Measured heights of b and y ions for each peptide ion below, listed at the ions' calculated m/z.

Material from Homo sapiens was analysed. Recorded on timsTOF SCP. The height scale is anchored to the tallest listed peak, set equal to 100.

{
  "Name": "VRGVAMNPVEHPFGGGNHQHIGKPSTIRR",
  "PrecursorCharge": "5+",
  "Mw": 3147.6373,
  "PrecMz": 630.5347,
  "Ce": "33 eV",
  "mz": [365.222, 413.224, 457.780, 483.304, 514.322, 582.852, 595.809, 614.344, 632.384, 646.881, 728.387, 746.380, 857.532, 857.964, 924.508, 931.498, 980.025, 1027.637, 1053.551],
  "intensity": [53, 59, 46, 34, 51, 70, 69, 32, 26, 46, 22, 58, 16, 39, 100, 47, 56, 39, 18],
  "annotation": ["y(6)(2+)", "b(8)(2+)", "y(8)(2+)", "b(5)", "y(9)(2+)", "y(10)(2+)", "b(11)(2+)", "b(6)", "y(5)", "y(11)(2+)", "b(7)", "b(14)(2+)", "y(7)", "y(16)(2+)", "b(9)", "y(17)(2+)", "y(18)(2+)", "y(9)", "b(10)"]
}

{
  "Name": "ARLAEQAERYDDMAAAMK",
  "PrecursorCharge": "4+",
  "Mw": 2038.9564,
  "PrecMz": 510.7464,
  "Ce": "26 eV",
  "mz": [278.153, 341.230, 349.190, 412.267, 420.228, 491.265, 541.309, 622.305, 650.787, 686.305, 709.837, 737.332, 750.334, 775.357, 810.875, 1015.422],
  "intensity": [62, 56, 12, 17, 100, 93, 49, 44, 62, 76, 78, 47, 42, 81, 6, 39],
  "annotation": ["y(2)", "b(3)", "y(3)", "b(4)", "y(4)", "y(5)", "b(5)", "y(6)", "y(11)(2+)", "y(12)(2+)", "b(12)(2+)", "y(7)", "y(13)(2+)", "b(13)(2+)", "b(14)(2+)", "y(9)"]
}

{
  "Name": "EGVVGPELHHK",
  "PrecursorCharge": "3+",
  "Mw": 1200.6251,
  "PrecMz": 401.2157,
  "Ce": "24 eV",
  "mz": [284.172, 380.709, 385.208, 409.219, 421.231, 458.754, 534.315, 663.357, 760.410, 817.432],
  "intensity": [37, 41, 46, 50, 100, 37, 43, 39, 11, 24],
  "annotation": ["y(2)", "y(6)(2+)", "b(4)", "y(7)(2+)", "y(3)", "y(8)(2+)", "y(4)", "y(5)", "y(6)", "y(7)"]
}

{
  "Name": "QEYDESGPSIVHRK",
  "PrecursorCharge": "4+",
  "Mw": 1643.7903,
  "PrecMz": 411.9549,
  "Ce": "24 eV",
  "mz": [258.108, 270.174, 303.214, 370.232, 418.759, 421.172, 440.273, 447.269, 490.785, 536.199, 539.341, 652.425, 665.241, 739.457, 752.273, 836.510],
  "intensity": [20, 60, 34, 81, 69, 54, 77, 60, 58, 99, 100, 52, 31, 59, 25, 15],
  "annotation": ["b(2)", "y(4)(2+)", "y(2)", "y(6)(2+)", "y(7)(2+)", "b(3)", "y(3)", "y(8)(2+)", "y(9)(2+)", "b(4)", "y(4)", "y(5)", "b(5)", "y(6)", "b(6)", "y(7)"]
}

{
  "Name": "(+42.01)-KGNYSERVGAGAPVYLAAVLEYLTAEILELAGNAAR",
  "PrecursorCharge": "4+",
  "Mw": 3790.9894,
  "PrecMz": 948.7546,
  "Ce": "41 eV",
  "mz": [342.177, 431.236, 488.258, 559.295, 672.379, 801.421, 852.939, 914.505, 1094.573, 1104.543, 1156.632],
  "intensity": [8, 70, 57, 84, 47, 62, 100, 94, 81, 45, 51],
  "annotation": ["b(3)", "y(4)", "y(5)", "y(6)", "y(7)", "y(8)", "b(16)(2+)", "y(9)", "b(21)(2+)", "b(10)", "y(11)"]
}

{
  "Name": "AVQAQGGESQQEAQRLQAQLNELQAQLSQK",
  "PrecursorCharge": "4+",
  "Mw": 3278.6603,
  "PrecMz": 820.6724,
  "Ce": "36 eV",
  "mz": [299.171, 362.203, 370.208, 458.267, 475.287, 498.267, 555.289, 603.346, 612.310, 674.383, 741.353, 784.874, 799.928, 802.442, 828.385, 841.416, 905.446, 915.526, 940.964, 956.443, 1004.993, 1158.611, 1183.078, 1213.544],
  "intensity": [46, 100, 62, 79, 61, 67, 44, 31, 42, 59, 85, 81, 40, 63, 51, 82, 99, 64, 77, 35, 60, 42, 15, 42],
  "annotation": ["b(3)", "y(3)", "b(4)", "y(8)(2+)", "y(4)", "b(5)", "b(6)", "y(5)", "b(7)", "y(6)", "b(8)", "b(15)(2+)", "y(14)(2+)", "y(7)", "b(9)", "b(16)(2+)", "b(17)(2+)", "y(8)", "b(18)(2+)", "b(10)", "b(19)(2+)", "y(10)", "b(22)(2+)", "b(12)"]
}